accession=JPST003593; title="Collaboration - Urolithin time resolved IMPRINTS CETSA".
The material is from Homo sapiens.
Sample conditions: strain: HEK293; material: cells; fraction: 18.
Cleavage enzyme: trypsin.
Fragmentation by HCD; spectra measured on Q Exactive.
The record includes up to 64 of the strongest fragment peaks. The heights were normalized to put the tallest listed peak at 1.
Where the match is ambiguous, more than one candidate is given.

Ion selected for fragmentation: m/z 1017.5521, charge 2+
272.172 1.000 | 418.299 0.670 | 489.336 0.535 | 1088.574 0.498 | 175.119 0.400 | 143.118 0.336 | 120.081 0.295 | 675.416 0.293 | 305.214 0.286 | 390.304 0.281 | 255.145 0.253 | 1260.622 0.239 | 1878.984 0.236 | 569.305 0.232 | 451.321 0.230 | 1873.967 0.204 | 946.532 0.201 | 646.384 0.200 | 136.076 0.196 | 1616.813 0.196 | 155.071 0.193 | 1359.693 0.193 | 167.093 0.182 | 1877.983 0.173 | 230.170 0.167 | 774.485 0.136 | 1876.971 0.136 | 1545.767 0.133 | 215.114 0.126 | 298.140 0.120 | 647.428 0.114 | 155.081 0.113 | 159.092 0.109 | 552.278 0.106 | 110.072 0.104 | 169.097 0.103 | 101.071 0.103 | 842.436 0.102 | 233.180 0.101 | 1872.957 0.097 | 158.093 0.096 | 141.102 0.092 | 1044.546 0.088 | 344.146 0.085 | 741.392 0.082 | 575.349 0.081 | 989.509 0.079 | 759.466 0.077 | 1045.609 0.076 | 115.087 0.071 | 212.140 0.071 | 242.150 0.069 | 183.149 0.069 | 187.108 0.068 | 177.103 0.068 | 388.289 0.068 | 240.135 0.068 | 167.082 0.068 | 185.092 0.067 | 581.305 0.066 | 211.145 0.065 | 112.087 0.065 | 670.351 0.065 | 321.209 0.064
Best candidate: (tmtpro)-LAWVGDVFTATPAEPR (99%)
Modified residues: a TMTpro tag on the N-terminus
Calculated monoisotopic mass: 2033.0907 Da
Mass error: -0.5 ppm
Cleavages seen: 12 of 15
Protein: Protein PRRC2A (PRRC2A, P48634)
Matched peaks: y1 175.119, y2 272.172, y5 569.305, y6 670.351, y7 741.392, y8 842.436, y9 989.509, y10 1088.574, y12 1260.622, y13 1359.693, y14 1545.767, y15 1616.813, b1 418.299, b2 489.336, b3 675.416, b4 774.485, b6 946.532, b7 1045.609, y1-NH3 158.093, y2-NH3 255.145, y5-NH3 552.278, a1 390.304, int. PA-CO 141.102, int. PA 169.097, int. PAE 298.140, R-NH3 immonium 112.087, F immonium 120.081, W immonium 159.092, intact tag 305.214